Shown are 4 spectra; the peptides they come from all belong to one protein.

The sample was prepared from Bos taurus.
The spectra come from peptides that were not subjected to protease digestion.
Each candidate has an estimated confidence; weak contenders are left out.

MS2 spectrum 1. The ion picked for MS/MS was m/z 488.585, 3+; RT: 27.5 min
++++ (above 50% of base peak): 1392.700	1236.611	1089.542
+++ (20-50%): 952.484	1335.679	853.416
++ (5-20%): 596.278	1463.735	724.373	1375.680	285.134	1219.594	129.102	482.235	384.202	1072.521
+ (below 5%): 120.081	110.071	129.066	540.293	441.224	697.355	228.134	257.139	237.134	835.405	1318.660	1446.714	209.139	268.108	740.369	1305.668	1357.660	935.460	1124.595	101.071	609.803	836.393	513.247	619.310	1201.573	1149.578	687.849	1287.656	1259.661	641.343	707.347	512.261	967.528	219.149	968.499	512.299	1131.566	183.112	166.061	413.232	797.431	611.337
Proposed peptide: AGVFHVEKNGRYS (confidence 0.99)
Peak assignments:
ion	m/z
a2	101.07
H immonium	110.07
F immonium	120.08
b2	129.07
HV-28 internal	209.14
b3	228.13
HV internal	237.13
FH-28 internal	257.14
FH internal	285.13
VFH internal	384.20
GVFH internal	441.22
y4	482.24
b5	512.26
FHVE internal	513.25
y5	596.28
y10-18^2	609.80
y12-18^2	687.85
y6-17	707.35
y6	724.37
b7	740.37
y7-18	835.41
y7-17	836.39
y7	853.42
y8-17	935.46
y8	952.48
y9-17	1072.52
y9	1089.54
y10-17	1219.59
y10	1236.61
y11-17	1318.66
y11	1335.68
y12-17	1375.68
y12	1392.70
parent	1463.74

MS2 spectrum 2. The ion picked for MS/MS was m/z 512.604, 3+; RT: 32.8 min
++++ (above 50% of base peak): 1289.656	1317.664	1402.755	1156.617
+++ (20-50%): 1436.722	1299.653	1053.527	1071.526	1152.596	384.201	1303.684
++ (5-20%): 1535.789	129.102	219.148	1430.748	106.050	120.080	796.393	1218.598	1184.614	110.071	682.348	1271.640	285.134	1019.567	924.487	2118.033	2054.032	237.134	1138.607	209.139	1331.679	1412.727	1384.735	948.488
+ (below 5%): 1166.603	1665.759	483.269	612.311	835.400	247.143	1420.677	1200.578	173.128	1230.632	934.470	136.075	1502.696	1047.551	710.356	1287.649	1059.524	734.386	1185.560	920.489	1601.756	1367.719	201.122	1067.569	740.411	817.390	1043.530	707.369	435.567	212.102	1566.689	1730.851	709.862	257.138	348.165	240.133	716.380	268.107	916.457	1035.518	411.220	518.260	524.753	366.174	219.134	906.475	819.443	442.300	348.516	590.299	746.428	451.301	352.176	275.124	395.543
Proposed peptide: VFHVEKNGRYSIS (confidence 0.99)
Peak assignments:
ion	m/z
y1	106.05
H immonium	110.07
F immonium	120.08
Y immonium	136.08
y2-18	201.12
HV-28 internal	209.14
y2	219.13
a2	219.15
HV internal	237.13
b2	247.14
FH-28 internal	257.14
FH internal	285.13
HVE-18 internal	348.17
HVE internal	366.17
b3	384.20
b4	483.27
y9-18^2	518.26
b5	612.31
y6	682.35
b12-17^2	707.37
y12-18^2	709.86
y12-17^2	710.36
b6	740.41
y7	796.39
y8-18	906.48
y8	924.49
y9-18	1035.52
y9	1053.53
b9	1067.57
y10	1152.60
b10	1230.63
y11-18	1271.64
y11	1289.66
b11-18	1299.65
b11	1317.66
a12	1402.76
b12-18	1412.73
b12	1430.75
y12	1436.72
parent	1535.79

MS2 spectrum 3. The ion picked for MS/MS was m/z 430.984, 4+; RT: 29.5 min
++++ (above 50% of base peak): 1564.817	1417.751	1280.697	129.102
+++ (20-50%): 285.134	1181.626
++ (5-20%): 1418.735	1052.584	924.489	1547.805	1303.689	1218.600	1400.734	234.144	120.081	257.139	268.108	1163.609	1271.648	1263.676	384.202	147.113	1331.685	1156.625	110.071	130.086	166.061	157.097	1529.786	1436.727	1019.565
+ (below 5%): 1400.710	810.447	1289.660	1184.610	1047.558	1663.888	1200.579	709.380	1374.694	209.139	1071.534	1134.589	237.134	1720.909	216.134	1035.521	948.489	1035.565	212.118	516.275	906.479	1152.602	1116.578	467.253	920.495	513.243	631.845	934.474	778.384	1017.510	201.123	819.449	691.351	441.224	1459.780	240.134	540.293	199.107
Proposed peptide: GVFHVEKNGRYSISK (confidence 0.99)
Peak assignments:
ion	m/z
H immonium	110.07
F immonium	120.08
a2	129.10
y1-17	130.09
y1	147.11
b2	157.10
SI internal	201.12
HV-28 internal	209.14
y2-18	216.13
y2	234.14
HV internal	237.13
FH-28 internal	257.14
FH internal	285.13
VFH internal	384.20
b4	441.22
FHVE internal	513.24
b5	540.29
y11-18^2	631.85
y12^2	709.38
y7	810.45
y8-18	906.48
y8	924.49
y9-17	1035.57
y9	1052.58
y10-18	1163.61
y10	1181.63
y11-17	1263.68
y11	1280.70
b12	1374.69
y12-17	1400.73
y12	1417.75
y13-17	1547.81
y13	1564.82
y14	1663.89
parent	1720.91

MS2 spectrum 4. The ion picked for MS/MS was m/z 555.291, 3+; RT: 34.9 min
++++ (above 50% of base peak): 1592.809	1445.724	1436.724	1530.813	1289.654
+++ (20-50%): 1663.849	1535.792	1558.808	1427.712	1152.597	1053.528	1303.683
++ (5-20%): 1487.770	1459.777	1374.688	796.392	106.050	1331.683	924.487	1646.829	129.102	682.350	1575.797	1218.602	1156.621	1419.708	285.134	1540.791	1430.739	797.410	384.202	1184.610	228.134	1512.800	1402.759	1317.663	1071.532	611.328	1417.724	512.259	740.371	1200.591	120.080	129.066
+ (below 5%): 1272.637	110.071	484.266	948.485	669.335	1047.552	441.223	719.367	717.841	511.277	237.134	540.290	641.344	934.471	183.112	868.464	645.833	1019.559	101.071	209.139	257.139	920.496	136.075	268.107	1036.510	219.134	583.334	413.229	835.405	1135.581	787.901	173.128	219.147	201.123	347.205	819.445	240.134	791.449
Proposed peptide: AGVFHVEKNGRYSIS (confidence 0.99)
Peak assignments:
ion	m/z
a2	101.07
y1	106.05
H immonium	110.07
F immonium	120.08
b2	129.07
Y immonium	136.08
y2-18	201.12
HV-28 internal	209.14
y2	219.13
b3	228.13
HV internal	237.13
FH-28 internal	257.14
FH internal	285.13
VFH internal	384.20
GVFH internal	441.22
a5	484.27
b5	512.26
a6	583.33
b6	611.33
y6	682.35
b7	740.37
y14-18^2	787.90
y7	796.39
b8	868.46
y8	924.49
y9-17	1036.51
y9	1053.53
y10-17	1135.58
y10	1152.60
y11-17	1272.64
y11	1289.65
a13	1417.72
y12-17	1419.71
b13-18	1427.71
y12	1436.72
b13	1445.72
a14	1530.81
y13	1535.79
b14-18	1540.79
b14	1558.81
y14-17	1575.80
y14	1592.81
parent	1663.85

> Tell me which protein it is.
CD44 antigen (CD44, Q29423).

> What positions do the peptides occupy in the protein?
AGVFHVEKNGRYS (31-43), AGVFHVEKNGRYSIS (31-45), GVFHVEKNGRYSISK (32-46), VFHVEKNGRYSIS (33-45).

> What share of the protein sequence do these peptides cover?
16 out of 366 residues (4%).